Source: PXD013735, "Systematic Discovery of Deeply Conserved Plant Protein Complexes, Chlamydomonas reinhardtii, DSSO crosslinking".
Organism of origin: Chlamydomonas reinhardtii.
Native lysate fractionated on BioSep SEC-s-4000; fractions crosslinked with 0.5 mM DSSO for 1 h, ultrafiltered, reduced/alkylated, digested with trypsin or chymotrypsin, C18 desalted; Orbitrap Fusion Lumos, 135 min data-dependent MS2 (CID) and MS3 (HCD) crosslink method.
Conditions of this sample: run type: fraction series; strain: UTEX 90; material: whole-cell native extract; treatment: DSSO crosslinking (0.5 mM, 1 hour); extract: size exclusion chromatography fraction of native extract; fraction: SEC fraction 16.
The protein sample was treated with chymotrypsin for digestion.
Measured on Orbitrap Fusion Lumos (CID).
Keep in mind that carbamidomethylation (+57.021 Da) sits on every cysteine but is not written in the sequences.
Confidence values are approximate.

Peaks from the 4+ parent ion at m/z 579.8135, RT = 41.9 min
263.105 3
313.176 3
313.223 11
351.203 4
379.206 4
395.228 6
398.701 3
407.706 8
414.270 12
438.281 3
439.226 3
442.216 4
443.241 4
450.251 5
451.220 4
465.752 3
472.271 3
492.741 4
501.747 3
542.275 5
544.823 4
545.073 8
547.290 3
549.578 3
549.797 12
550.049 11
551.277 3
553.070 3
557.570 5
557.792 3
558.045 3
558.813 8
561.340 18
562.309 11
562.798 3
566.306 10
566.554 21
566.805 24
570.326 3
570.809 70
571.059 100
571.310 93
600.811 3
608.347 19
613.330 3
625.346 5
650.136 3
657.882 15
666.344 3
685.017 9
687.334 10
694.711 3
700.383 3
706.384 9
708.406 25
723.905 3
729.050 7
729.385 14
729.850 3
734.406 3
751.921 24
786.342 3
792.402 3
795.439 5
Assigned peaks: {"b8-H2O 2+": 398.701, "b8 2+": 407.706, "b9-H2O 2+": 442.216, "b9 2+": 451.220, "b10-H2O 2+": 492.741, "b10 2+": 501.747, "b11-H2O 2+": 542.275, "b11 2+": 551.277, "y10 2+": 558.813, "b12 2+": 600.811, "y11 2+": 608.347, "b6": 613.330, "y12 2+": 657.882, "y20 3+": 706.384, "y13 2+": 708.406, "b21 3+": 729.050, "b21 3+ 13C": 729.385, "y14 2+": 751.921, "y15 2+": 795.439}
Shortlist:
1. AQKAVDNSSTVVGLRCKDGVVL 0.90
Modified residues: only the fixed ones
Elemental formula: C97H170N30O33S
Calculated monoisotopic mass: 2315.2267 Da
Error: -0.8 ppm
Intensity explained: 24%
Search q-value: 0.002
Protein's organism: Chlamydomonas reinhardtii
Neutral mass: 2315.225 Da
Order not shown by the fragments: A1-Q2, K3-D6, G13-V21